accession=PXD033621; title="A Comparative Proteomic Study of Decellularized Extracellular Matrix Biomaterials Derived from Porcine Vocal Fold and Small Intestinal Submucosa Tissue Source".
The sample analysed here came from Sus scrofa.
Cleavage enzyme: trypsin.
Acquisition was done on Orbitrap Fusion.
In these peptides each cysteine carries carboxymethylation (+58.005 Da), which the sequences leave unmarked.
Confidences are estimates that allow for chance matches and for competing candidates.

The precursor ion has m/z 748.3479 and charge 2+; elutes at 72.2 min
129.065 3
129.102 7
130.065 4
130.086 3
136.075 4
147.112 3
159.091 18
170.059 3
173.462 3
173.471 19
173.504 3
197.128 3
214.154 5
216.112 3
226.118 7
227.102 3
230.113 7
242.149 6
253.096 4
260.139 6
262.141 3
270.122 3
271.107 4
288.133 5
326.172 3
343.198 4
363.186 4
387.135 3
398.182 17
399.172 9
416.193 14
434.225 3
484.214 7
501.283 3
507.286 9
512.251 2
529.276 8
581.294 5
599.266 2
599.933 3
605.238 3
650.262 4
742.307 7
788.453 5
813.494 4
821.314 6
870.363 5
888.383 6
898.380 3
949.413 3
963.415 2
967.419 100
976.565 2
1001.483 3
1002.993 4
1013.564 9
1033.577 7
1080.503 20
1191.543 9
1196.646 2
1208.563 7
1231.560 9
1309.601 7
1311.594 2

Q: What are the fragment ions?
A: y1+ 147.112, y2+ 262.141, y3+ 363.186, y4+ 434.225, y5+ 581.294, y6+ 742.307, y7+ 870.363, y8+ 967.419, y8++ 484.214, y9+ 1080.503, y10+ 1208.563, y11+ 1309.601, b2+ 288.133, b3+ 416.193, b4+ 529.276, y1-H2O+ 129.102, y1-NH3+ 130.086, y8-H2O+ 949.413, y10-NH3+ 1191.543, b2-H2O+ 270.122, b3-H2O+ 398.182, b3-NH3+ 399.172, b4-NH3+ 512.251, b7-NH3+ 898.380, a2+ 260.139, a4+ 501.283, int. QL-CO 214.154, int. PQ 226.118, int. TQ 230.113, int. QL 242.149, int. TQL 343.198, int. PQC 387.135, int. PQCFA 605.238, imm. W 159.091

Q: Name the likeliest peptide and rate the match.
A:
#1 WTQLPQCFATDK	99%

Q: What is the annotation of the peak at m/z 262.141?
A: m/z 262.141 corresponds to y2+, i.e. the last 2 residues (DK), charge 1+.

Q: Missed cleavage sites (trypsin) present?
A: None.